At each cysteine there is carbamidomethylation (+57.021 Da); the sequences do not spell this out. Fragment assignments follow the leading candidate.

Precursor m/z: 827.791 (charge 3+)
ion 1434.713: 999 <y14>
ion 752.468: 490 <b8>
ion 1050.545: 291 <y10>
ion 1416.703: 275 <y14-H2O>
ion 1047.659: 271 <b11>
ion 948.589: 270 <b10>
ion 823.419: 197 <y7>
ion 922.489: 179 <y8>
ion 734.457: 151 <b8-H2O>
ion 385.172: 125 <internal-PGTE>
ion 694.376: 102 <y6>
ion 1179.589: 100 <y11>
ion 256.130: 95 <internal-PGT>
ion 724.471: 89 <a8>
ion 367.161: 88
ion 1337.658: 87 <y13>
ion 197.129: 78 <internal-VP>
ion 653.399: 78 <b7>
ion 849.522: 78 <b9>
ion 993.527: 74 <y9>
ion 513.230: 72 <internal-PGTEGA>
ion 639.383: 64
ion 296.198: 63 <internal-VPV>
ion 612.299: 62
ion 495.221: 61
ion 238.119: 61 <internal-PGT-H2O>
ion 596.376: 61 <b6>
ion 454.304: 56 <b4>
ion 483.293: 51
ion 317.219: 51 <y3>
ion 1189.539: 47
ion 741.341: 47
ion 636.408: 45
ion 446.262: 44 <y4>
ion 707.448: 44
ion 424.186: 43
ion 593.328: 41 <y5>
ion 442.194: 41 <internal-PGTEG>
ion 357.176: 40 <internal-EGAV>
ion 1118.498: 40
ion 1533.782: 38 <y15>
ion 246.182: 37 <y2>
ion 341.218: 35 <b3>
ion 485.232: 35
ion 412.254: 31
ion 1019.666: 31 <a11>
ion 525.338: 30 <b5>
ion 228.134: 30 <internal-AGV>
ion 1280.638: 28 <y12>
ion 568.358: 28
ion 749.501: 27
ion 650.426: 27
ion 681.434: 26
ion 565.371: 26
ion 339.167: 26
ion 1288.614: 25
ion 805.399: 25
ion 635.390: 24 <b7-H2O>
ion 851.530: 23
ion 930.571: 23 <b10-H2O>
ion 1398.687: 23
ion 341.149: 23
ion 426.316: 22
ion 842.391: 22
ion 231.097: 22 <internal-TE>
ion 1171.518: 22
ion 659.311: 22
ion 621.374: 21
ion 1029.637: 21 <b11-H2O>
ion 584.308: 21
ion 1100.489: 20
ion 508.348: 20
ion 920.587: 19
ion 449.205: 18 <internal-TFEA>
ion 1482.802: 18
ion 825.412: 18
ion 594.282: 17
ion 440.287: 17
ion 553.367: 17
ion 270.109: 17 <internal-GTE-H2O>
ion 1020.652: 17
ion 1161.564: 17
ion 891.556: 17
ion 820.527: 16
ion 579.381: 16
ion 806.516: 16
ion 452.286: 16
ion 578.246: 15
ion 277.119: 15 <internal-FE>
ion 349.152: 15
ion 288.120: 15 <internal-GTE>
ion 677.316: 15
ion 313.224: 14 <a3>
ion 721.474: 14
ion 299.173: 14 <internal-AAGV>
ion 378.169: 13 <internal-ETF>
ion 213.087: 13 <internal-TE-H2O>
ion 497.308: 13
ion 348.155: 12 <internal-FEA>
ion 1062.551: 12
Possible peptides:
#1 [Formyl]-KLAIAAGVPVVPGTEGAVETFEAVK (0.85)
#2 other (0.15)
Mods: formylation on the N-terminus; Monoisotopic mass: 2480.3526 Da; Intensity explained: 78%; Bonds covered: 21 of 24; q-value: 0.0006; Source protein: Pyruvate carboxylase (SMACR_05967, A0A8S8ZUM7); Protein positions: 144-168; Protein's organism: Sordaria macrospora; Observed mass: 2480.351 Da

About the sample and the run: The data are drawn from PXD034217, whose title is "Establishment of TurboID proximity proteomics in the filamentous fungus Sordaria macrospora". The analysed material came from Sordaria macrospora. Recorded for this sample: material: mycelium; medium: Sordaria Westergaard's medium with 50 nM biotin and 40 mg/L arginine; time: 4 days growth; treatment: biotin boost 10 µM, 30 min; extract: biotin affinity purification (Strep-Tactin). The enzyme used for digestion was trypsin. These spectra were measured on Q Exactive HF. These are deconvoluted peaks, so an ion of higher charge, the precursor included, can appear at its 1+ m/z.